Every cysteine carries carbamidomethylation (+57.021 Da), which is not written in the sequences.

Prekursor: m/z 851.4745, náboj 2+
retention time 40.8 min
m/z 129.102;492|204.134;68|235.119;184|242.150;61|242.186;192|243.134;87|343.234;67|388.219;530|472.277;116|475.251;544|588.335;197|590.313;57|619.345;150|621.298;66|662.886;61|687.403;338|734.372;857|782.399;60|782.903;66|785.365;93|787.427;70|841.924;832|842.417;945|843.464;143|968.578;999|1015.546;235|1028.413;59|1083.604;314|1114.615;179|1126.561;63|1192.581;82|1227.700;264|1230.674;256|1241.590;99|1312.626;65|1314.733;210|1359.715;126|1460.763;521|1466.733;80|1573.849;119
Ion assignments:
y2 +GK: 204.134
y4 +PS: 388.219
y5 +S: 475.251
y6 +I: 588.335
y7 +V: 687.403
y10 +PAI: 968.578
y11 +D: 1083.604
y12 +F: 1230.674
y13 +E: 1359.715
y14 +T: 1460.763
y15 +I: 1573.849
y15^2: 787.427
b2 +KI: 242.186
b3 +T: 343.234
b4 +E: 472.277
b5 +F: 619.345
b6 +D: 734.372
b9 +PAI: 1015.546
b10 +V: 1114.615
b11 +I: 1227.700
b12 +S: 1314.733
y1-18: 129.102
Possible sequences:
1. KITEFDPAIVISPSGK 0.99
Modified residues: none; Calculated mass: 1700.9349 Da; Share of listed intensity explained: 69%; Bonds covered: 11 of 15; Measured neutral mass: 1700.934 Da; Order taken from the database: P7-I9, P13-S14, G15-K16

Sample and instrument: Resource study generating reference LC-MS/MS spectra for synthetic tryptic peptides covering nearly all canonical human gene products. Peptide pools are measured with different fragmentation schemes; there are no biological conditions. Recorded for this sample: run type: standard. Fragmentation: HCD. Material: synthetic peptides.